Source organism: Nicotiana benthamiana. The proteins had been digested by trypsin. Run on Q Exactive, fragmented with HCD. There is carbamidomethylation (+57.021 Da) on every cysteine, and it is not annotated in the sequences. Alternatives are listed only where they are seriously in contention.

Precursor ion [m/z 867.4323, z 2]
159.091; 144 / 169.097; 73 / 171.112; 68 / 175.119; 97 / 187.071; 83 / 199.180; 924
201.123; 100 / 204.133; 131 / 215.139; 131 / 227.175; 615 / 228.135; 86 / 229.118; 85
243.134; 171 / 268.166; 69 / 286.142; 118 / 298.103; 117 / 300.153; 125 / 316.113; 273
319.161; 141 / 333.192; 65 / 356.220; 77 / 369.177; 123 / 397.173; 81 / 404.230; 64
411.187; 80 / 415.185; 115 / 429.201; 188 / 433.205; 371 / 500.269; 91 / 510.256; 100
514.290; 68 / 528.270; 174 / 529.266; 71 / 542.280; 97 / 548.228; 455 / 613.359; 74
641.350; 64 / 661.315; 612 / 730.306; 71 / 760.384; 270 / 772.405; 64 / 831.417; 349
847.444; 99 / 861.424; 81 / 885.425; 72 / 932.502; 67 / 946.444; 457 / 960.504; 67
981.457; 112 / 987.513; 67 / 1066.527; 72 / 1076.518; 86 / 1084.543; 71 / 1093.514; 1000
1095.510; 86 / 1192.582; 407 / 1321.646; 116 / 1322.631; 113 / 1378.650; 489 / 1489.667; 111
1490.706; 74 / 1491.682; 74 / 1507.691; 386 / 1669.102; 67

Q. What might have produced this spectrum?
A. ILEGEVFDAVLDNN(deam)GK 0.99

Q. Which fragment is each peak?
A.
- 1093.514: y10
- 199.180: a2
- 227.175: b2
- 661.315: y6
- 1378.650: y13
- 946.444: y9
- 548.228: y5
- 1192.582: y11
- 1507.691: y14
- 433.205: y4
- 831.417: y8
- 316.113: internal-EGE
- 760.384: y7
- 243.134: internal-LE
- 319.161: y3
- 204.133: y2
- 215.139: internal-LE-28
- 300.153: internal-LEG
- 298.103: internal-EGE-18
- 1489.667: y14-18
- 201.123: internal-EV-28
- 542.280: b5
- 229.118: internal-EV
- 187.071: internal-EG
- 356.220: b3
- 885.425: b8-18
- 171.112: internal-AV
- 514.290: a5
- 641.350: b6

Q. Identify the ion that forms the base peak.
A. mz=1093.514; ion=y10; description=the last 10 residues (FDAVLDNNGK), charge 1+

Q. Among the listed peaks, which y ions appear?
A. y2, y3, y4, y5, y6, y7, y8, y9, y10, y11, y13 and y14.

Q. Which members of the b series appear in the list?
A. b2, b3, b5 and b6.

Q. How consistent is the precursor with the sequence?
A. We calculate m/z 867.4332, so the error is -1.1 ppm.